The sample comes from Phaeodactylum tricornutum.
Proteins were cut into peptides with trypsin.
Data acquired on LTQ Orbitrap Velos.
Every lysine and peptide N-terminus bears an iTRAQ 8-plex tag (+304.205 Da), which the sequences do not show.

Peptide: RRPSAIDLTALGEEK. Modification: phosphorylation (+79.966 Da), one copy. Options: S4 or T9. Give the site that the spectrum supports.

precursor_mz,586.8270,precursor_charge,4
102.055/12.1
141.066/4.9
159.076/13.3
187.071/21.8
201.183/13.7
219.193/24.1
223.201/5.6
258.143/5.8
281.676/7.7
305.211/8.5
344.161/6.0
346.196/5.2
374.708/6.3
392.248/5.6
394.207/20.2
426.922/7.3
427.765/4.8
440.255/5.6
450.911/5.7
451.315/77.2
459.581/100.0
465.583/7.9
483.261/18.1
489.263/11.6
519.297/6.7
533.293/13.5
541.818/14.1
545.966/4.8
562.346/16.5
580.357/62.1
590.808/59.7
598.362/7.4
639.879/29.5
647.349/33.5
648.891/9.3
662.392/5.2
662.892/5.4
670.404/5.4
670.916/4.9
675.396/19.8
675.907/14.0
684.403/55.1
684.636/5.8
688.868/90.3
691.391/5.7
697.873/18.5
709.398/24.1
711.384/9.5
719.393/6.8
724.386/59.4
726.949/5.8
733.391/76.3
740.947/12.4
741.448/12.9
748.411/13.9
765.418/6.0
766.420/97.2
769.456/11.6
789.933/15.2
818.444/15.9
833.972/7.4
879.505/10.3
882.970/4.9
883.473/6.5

Result: site S4, RRPS[Phospho]AIDLTALGEEK. A fit to b7 3+ at 394.207, b7 2+ at 590.808 and b8 2+ at 647.349 is obtained with S4 and not with T9.

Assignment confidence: 99%
Peaks accounted for:
y4 766.420
b9-H2O 2+ 688.868
y1 451.315
b10 2+ 733.391
y2 580.357
b7 2+ 590.808
b10-H2O 2+ 724.386
b10-H3PO4 2+ 684.403
b8 2+ 647.349
y3 709.398
int. GE 187.071
b7 3+ 394.207
b9 2+ 697.873
y2-H2O 562.346
b12 2+ 818.444
b11 2+ 789.933
b7-H3PO4 2+ 541.818
y4-H2O 748.411
b6 2+ 533.293
int. GE-CO 159.076
b11-H3PO4 2+ iso1 741.448
b11-H3PO4 2+ 740.947
imm(E) 102.055
b10 3+ 489.263
b12-H3PO4 2+ 769.456
y5 879.505
b9-H3PO4 2+ 648.891
intact tag 305.211
b9 3+ 465.583
y2-H2O 2+ 281.676
b13-H3PO4 2+ 833.972
b8-H3PO4 2+ 598.362
b13 2+ iso1 883.473
y4-H2O 2+ 374.708
y3-H2O 691.391
y5 2+ 440.255
b4-H3PO4 2+ 392.248
y3-H2O 2+ 346.196
b13 2+ 882.970
b5-H3PO4 2+ 427.765
b12 3+ 545.966